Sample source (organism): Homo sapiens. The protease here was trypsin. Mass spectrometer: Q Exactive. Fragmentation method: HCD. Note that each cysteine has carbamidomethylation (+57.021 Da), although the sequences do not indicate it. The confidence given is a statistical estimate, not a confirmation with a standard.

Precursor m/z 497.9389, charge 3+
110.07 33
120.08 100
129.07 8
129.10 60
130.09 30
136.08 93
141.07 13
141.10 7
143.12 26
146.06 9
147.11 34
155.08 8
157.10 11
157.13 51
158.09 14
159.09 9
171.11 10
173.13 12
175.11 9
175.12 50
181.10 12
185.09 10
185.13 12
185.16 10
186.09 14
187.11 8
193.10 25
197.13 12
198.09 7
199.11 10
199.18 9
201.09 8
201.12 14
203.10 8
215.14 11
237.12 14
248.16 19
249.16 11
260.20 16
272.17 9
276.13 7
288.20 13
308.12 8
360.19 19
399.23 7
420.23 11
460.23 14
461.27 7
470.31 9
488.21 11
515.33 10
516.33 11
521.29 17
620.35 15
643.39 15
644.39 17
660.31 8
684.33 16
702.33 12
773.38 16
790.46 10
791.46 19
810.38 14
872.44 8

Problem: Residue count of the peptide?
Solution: 14 residues in total.

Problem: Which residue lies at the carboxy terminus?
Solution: K, that is, lysine.

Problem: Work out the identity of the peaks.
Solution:
* 147.11 = y1
* 248.16 = y2
* 521.29 = y5
* 620.35 = y6
* 790.46 = y8
* 488.21 = b4
* 702.33 = b6
* 773.38 = b7
* 872.44 = b8
* 129.10 = y1-H2O
* 130.09 = y1-NH3
* 159.09 = y3-H2O++
* 684.33 = b6-H2O

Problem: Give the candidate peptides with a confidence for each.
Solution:
  SREDLTAVVSVSTK | 99%

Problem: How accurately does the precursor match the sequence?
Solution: The mass error is +0.6 ppm, as the calculated m/z is 497.9386.

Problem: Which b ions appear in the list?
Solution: b4, b6, b7 and b8.